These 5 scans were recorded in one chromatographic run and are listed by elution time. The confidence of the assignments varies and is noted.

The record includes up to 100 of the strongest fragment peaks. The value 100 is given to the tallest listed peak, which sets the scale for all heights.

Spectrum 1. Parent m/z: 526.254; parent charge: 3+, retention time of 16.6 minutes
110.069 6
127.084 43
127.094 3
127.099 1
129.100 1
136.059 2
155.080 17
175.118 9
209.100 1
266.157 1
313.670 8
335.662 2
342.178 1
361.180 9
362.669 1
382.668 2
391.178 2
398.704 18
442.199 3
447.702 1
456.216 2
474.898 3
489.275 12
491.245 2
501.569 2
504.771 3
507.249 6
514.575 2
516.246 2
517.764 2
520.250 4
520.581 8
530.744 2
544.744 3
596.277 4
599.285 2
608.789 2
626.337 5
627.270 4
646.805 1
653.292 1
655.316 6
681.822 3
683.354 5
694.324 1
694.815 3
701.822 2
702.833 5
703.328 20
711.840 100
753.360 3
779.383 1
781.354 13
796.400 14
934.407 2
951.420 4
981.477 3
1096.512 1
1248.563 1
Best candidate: no peptide assigned

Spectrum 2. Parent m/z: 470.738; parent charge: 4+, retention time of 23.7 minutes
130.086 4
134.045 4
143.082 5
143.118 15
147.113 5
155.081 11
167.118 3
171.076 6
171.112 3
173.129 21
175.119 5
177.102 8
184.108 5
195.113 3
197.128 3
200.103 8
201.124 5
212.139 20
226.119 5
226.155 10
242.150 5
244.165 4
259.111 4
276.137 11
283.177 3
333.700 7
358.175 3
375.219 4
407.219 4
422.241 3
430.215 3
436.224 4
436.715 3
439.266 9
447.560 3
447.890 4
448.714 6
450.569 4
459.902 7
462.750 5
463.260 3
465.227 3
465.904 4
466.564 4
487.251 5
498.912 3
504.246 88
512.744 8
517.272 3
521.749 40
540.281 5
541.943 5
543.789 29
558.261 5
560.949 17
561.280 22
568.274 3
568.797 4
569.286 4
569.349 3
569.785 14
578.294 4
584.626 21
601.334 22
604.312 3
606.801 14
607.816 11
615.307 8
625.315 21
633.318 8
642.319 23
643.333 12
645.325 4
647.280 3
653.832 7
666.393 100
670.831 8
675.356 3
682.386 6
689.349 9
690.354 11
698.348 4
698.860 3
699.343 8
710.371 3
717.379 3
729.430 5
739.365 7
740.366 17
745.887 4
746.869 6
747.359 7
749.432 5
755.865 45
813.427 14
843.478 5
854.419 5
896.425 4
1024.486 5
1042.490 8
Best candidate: no confident match

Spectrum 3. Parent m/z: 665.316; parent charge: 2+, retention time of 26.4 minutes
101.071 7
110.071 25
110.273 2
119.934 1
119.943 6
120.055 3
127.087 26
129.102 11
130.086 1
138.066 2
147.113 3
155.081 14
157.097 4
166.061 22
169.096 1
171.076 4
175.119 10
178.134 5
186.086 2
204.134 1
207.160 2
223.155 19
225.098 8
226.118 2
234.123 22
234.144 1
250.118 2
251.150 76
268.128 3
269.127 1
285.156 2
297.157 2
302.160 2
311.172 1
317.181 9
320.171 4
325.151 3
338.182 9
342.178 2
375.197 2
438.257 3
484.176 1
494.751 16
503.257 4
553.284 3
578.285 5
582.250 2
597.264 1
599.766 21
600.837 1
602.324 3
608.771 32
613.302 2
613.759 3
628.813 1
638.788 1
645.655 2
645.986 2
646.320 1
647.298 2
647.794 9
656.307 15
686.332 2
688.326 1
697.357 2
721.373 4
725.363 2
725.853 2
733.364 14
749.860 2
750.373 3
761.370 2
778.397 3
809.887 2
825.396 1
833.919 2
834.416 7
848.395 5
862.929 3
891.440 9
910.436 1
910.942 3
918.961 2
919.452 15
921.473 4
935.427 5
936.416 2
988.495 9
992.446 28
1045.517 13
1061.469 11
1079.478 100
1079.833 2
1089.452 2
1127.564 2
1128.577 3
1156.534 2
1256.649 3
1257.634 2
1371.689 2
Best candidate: no peptide assigned

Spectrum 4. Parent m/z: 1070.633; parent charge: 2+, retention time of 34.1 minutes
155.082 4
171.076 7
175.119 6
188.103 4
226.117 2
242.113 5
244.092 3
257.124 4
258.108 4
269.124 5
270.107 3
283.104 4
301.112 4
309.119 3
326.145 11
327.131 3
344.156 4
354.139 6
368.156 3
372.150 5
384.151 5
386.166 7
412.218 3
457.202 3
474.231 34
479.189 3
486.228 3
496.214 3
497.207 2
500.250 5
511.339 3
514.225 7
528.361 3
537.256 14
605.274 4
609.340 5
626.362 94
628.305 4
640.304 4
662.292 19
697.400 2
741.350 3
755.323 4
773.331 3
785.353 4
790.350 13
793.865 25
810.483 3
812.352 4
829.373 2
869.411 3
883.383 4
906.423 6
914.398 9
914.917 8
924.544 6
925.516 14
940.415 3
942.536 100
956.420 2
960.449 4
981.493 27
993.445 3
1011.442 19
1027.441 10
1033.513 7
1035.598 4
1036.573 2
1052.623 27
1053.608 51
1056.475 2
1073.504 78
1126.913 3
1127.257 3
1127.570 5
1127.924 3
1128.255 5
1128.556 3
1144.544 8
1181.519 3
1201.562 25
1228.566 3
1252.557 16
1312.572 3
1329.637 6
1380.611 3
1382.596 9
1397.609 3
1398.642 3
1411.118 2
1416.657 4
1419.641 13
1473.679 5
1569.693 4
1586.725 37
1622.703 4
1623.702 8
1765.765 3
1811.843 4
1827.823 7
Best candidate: unassigned

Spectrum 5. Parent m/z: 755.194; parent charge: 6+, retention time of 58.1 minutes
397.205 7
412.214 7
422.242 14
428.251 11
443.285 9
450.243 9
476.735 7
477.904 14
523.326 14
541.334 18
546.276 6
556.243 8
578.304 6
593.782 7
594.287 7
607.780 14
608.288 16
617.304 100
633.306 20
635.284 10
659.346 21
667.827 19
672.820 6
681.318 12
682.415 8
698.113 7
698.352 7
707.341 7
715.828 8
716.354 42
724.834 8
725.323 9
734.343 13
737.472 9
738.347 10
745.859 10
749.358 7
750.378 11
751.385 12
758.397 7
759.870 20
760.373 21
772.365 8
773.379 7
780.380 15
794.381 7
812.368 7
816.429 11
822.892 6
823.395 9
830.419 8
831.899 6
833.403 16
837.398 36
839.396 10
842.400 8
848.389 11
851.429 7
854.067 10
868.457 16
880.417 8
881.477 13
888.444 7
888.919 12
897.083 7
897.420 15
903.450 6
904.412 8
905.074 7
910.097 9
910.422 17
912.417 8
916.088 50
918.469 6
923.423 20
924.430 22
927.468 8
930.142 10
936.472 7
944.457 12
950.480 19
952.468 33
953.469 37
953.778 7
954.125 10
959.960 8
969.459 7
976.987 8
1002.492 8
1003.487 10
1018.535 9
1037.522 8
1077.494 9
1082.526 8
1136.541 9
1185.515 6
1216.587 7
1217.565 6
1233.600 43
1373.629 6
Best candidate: unassigned

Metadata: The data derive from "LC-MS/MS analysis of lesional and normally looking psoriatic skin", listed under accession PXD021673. Origin (species): Homo sapiens. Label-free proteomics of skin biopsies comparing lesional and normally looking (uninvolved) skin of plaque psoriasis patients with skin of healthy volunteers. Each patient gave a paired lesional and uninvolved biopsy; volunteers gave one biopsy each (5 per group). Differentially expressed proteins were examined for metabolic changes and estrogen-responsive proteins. Recorded for this sample: material: healthy skin; clinical group: healthy volunteer. The protease used was trypsin. Which instrument and fragmentation? Q Exactive and HCD.